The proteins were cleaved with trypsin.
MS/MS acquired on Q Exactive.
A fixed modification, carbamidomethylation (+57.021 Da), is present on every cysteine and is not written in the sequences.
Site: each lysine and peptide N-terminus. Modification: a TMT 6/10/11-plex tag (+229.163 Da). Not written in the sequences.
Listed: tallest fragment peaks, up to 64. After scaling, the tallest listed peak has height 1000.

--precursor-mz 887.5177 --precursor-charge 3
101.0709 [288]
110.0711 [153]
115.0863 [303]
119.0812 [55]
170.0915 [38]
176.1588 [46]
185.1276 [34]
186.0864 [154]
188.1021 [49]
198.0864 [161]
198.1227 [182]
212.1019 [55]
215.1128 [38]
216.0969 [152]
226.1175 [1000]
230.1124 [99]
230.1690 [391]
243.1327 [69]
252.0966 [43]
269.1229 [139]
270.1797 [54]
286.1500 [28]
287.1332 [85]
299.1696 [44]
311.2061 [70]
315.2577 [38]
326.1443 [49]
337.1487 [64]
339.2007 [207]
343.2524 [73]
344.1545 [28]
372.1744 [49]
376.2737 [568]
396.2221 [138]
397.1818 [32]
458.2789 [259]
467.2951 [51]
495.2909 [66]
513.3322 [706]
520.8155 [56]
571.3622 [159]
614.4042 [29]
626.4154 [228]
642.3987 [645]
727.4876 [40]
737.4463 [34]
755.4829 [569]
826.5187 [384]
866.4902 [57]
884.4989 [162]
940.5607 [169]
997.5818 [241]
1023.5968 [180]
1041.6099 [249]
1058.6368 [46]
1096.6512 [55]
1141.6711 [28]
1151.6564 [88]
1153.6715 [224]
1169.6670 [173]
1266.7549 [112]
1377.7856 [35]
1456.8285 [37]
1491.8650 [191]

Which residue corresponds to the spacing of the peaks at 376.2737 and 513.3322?
Subtraction gives 137.0585, which matches the residue mass of histidine (H) (137.0589).

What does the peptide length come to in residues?
It has 20 residues.

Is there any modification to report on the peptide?
None to report.

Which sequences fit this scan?
LDLAIANTQPQIGVLEELHK (secure, 99%)

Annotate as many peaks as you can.
101.0709 -> immonium Q | 110.0711 -> immonium H | 185.1276 -> int. LA | 186.0864 -> int. AN | 188.1021 -> int. NT-CO | 198.0864 -> int. NT-H2O | 198.1227 -> int. QP-CO | 212.1019 -> int. TQ-H2O | 216.0969 -> int. NT | 226.1175 -> int. QP | 230.1124 -> int. TQ | 230.1690 -> cleaved tag | 243.1327 -> int. LE | 269.1229 -> int. ANT-H2O | 270.1797 -> int. IGV | 287.1332 -> int. ANT | 299.1696 -> int. IAN | 315.2577 -> a1 | 326.1443 -> int. NTQ-H2O | 339.2007 -> int. PQI | 343.2524 -> b1 | 344.1545 -> int. NTQ | 372.1744 -> int. LEE | 376.2737 -> y1 | 396.2221 -> int. PQIG | 458.2789 -> b2 | 495.2909 -> int. PQIGV | 513.3322 -> y2 | 571.3622 -> b3 | 614.4042 -> a4 | 626.4154 -> y3 | 642.3987 -> b4 | 727.4876 -> a5 | 737.4463 -> y4-H2O | 755.4829 -> b5 | 826.5187 -> b6 | 866.4902 -> y5-H2O | 884.4989 -> y5 | 940.5607 -> b7 | 997.5818 -> y6 | 1023.5968 -> b8-H2O | 1041.6099 -> b8 | 1096.6512 -> y7 | 1141.6711 -> a9 | 1151.6564 -> b9-H2O | 1153.6715 -> y8 | 1169.6670 -> b9 | 1266.7549 -> y9 | 1377.7856 -> y10-NH3 | 1491.8650 -> y11

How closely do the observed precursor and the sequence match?
Referenced to the computed m/z of 887.5178, the error is -0.1 ppm.